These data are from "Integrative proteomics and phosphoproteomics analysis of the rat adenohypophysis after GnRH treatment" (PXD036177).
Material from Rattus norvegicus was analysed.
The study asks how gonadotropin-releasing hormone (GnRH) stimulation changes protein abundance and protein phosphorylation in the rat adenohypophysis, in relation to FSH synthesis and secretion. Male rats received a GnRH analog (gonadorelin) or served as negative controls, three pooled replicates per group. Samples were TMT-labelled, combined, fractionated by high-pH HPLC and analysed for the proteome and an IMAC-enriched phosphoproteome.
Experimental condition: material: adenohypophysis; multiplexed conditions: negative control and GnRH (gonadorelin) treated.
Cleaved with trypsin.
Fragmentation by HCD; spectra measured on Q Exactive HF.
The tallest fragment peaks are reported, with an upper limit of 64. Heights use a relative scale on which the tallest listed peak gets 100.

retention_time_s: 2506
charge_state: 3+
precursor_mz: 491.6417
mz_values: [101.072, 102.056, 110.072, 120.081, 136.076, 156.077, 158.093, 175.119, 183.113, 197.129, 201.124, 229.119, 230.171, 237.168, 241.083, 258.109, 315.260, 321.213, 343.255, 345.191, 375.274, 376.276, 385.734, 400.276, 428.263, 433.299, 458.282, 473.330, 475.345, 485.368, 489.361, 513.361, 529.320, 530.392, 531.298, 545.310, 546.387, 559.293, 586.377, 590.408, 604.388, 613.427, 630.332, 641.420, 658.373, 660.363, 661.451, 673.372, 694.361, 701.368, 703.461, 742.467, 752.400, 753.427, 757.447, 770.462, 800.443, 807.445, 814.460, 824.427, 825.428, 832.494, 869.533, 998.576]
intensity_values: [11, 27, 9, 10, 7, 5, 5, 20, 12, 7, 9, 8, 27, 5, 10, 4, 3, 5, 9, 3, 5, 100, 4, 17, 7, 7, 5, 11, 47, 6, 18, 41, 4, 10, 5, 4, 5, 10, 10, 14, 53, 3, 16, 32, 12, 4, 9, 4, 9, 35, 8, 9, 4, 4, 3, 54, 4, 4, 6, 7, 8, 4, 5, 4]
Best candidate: (tmt)-IGLQEVEVK(tmt) 0.99
Theoretical neutral mass: 1471.9016 Da
Error: +1.1 ppm
Matched intensity: 59%
Backbone bonds with an ion: 8 of 8
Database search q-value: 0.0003
Taxon: Rattus norvegicus
Precursor neutral mass: 1471.903 Da
Residues whose order the peaks leave open: none
Fragment ions: imm. Q 101.072 | imm. E 102.056 | int EV-CO 201.124 | int EV 229.119 | cleaved tag 230.171 | int QE 258.109 | a1+ 315.260 | b1+ 343.255 | y1+ 376.276 | b2+ 400.276 | y2+ 475.345 | a3+ 485.368 | b3+ 513.361 | y3-H2O+ 586.377 | y3+ 604.388 | a4+ 613.427 | b4+ 641.420 | y4+ 703.461 | a5+ 742.467 | b5+ 770.462 | y5+ 832.494 | b6+ 869.533 | b7+ 998.576